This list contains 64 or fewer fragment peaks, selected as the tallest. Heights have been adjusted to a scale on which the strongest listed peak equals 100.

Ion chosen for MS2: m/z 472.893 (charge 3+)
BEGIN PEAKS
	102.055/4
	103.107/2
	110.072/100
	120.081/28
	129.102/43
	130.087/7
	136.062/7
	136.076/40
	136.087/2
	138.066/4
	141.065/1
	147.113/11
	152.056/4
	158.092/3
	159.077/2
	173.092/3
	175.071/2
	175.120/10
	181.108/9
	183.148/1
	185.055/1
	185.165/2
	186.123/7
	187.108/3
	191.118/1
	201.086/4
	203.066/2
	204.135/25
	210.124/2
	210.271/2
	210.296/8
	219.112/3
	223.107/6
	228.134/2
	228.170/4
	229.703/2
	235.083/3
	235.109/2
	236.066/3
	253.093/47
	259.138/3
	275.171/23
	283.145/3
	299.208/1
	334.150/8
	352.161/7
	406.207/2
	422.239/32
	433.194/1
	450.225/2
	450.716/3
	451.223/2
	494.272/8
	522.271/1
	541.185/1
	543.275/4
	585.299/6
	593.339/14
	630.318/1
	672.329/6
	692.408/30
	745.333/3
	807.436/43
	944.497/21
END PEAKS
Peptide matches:
- VKAEDSDSYFAGK, near certain
Elemental formula: C62H93N15O23
Theoretical neutral mass: 1415.6569 Da
Source protein: DNA ligase (ligA, O31498)
Location: 586-598
Order not fixed by the main ion series: V1-K2, E4-D5
Peak labels:
BEGIN PEAKS
	102.055/4 "immonium E"
	103.107/2 "?"
	110.072/100 "?"
	120.081/28 "immonium F"
	129.102/43 "y1-H2O"
	130.087/7 "y1-NH3"
	136.062/7 "?"
	136.076/40 "immonium Y"
	136.087/2 "?"
	138.066/4 "?"
	141.065/1 "?"
	147.113/11 "y1"
	152.056/4 "?"
	158.092/3 "?"
	159.077/2 "?"
	173.092/3 "?"
	175.071/2 "?"
	175.120/10 "?"
	181.108/9 "?"
	183.148/1 "?"
	185.055/1 "?"
	185.165/2 "?"
	186.123/7 "y2-H2O"
	187.108/3 "y2-NH3"
	191.118/1 "?"
	201.086/4 "?"
	203.066/2 "?"
	204.135/25 "y2"
	210.124/2 "?"
	210.271/2 "?"
	210.296/8 "?"
	219.112/3 "?"
	223.107/6 "?"
	228.134/2 "?"
	228.170/4 "b2"
	229.703/2 "?"
	235.083/3 "?"
	235.109/2 "?"
	236.066/3 "?"
	253.093/47 "?"
	259.138/3 "?"
	275.171/23 "y3"
	283.145/3 "?"
	299.208/1 "b3"
	334.150/8 "?"
	352.161/7 "?"
	406.207/2 "?"
	422.239/32 "y4"
	433.194/1 "?"
	450.225/2 "?"
	450.716/3 "?"
	451.223/2 "?"
	494.272/8 "?"
	522.271/1 "?"
	541.185/1 "?"
	543.275/4 "b5"
	585.299/6 "y5"
	593.339/14 "?"
	630.318/1 "b6"
	672.329/6 "y6"
	692.408/30 "?"
	745.333/3 "b7"
	807.436/43 "?"
	944.497/21 "?"
END PEAKS

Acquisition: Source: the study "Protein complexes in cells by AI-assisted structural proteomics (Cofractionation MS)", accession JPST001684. The sample derives from Bacillus subtilis subsp. subtilis str. 168. Enzyme: trypsin. The mass spectrometer was Q Exactive.